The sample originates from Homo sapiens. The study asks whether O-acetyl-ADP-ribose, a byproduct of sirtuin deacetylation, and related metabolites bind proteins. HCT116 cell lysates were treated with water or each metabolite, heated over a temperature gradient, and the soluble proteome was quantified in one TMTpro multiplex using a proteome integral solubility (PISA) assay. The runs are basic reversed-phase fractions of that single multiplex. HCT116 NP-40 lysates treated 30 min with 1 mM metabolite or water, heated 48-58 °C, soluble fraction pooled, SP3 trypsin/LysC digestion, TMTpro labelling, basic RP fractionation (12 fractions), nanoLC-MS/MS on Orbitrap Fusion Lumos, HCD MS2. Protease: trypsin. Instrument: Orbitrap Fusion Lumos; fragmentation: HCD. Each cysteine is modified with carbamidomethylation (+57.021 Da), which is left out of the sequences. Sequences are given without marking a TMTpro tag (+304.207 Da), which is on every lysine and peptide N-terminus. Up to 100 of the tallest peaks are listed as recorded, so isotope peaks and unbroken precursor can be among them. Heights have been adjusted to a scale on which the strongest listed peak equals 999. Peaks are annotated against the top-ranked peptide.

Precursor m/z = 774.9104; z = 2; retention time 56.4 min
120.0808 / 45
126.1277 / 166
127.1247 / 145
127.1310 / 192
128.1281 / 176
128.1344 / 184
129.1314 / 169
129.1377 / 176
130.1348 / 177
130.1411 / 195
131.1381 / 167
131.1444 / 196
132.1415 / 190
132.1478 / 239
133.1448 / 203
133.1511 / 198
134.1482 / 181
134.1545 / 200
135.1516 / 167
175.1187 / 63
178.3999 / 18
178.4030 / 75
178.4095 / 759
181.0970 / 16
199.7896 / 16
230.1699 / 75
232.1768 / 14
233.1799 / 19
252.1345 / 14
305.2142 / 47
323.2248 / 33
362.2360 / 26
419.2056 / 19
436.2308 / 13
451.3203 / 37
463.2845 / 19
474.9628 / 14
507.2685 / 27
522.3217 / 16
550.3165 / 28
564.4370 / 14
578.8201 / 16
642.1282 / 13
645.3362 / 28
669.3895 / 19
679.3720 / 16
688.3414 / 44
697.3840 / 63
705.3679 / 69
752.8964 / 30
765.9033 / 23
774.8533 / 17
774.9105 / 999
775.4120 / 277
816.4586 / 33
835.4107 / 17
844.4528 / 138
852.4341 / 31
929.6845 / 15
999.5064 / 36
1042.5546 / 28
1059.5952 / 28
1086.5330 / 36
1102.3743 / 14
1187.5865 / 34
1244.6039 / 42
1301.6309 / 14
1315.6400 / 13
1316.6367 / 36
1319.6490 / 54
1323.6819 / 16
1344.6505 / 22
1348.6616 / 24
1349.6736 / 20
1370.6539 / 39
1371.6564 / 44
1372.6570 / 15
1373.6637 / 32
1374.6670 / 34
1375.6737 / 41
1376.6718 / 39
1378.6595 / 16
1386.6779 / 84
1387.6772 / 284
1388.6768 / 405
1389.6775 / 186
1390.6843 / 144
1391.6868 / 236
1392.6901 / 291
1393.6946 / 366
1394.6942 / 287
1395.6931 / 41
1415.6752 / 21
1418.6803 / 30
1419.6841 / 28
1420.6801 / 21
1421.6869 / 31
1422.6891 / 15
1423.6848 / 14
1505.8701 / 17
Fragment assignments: 175.1187 y1 +R; 436.2308 y4 +GGF; 507.2685 y5 +A; 705.3679 y7 +PT; 852.4341 y8 +F; 999.5064 y9 +F; 1086.5330 y10 +S; 1187.5865 y11 +T; 362.2360 b1 +G; 463.2845 b2 +T; 550.3165 b3 +S; 697.3840 b4 +F; 844.4528 b5 +F; 1042.5546 b7 +PT; 419.2056 y4-17; 688.3414 y7-17; 835.4107 y8-17; 679.3720 b4-18; 522.3217 a3; 669.3895 a4; 816.4586 a5; 765.9033 prec-18^2+; 774.9105 prec^2+; 120.0808 F immonium; 305.2142 cleaved tag; 126.1277 reporter; 127.1247 reporter; 127.1310 reporter; 128.1281 reporter; 128.1344 reporter; 129.1314 reporter; 129.1377 reporter; 130.1348 reporter; 130.1411 reporter; 131.1381 reporter; 131.1444 reporter; 132.1415 reporter; 132.1478 reporter; 133.1448 reporter; 133.1511 reporter; 134.1482 reporter; 134.1545 reporter; 135.1516 reporter; 775.4120 prec^2+ M+1
Ranked matches:
* GTSFFPTAGGFR	99%
Mods: only the fixed ones
Chemical formula: C66[13C]7H106N16[15N]2O19
Error: +0.3 ppm
Intensity explained: 56%
Bond coverage: 8 of 11
From protein: Claspin (CLSPN, Q9HAW4)
Position in protein: 796-807
Observed mass: 1547.806 Da
Stretches of unproven order: P6-T7, G9-F11